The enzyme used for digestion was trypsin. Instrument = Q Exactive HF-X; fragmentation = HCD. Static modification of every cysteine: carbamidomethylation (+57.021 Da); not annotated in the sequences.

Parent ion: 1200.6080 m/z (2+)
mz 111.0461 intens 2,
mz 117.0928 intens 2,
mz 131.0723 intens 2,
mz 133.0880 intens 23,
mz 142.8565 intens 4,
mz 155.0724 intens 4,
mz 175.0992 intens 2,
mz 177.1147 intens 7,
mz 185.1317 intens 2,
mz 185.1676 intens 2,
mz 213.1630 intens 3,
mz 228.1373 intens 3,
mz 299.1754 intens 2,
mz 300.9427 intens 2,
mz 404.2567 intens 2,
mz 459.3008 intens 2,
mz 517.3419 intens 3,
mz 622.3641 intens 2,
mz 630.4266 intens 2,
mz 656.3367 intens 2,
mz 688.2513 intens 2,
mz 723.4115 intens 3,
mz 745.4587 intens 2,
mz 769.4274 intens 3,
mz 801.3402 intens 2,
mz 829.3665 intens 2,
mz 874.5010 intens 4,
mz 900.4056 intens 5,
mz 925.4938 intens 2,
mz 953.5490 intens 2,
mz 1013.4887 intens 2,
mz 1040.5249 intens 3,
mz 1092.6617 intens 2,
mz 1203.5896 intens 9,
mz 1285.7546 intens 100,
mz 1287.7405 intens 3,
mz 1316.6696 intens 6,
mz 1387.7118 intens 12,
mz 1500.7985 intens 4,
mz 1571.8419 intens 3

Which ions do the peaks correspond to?
459.3008 y(4) | 622.3641 y(5) +Y | 723.4115 y(6) +T | 925.4938 y(8) +AM | 1040.5249 y(9) +D | 1203.5896 y(10) +Y | 1316.6696 y(11) +I | 1387.7118 y(12) +A | 1500.7985 y(13) +I | 1571.8419 y(14) +A | 213.1630 b(2) +IV | 829.3665 b(7) | 900.4056 b(8) +A | 1013.4887 b(9) +I | 185.1676 a(2)

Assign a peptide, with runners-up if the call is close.
IVEDDQEAIAIYDAMTYQIAK
Reliability: confident, 99%

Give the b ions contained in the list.
b2, b7, b8 and b9.

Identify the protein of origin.
Probable butyrate kinase (buk, A0A2X0QIZ3, Brochothrix thermosphacta), residues 273 to 293.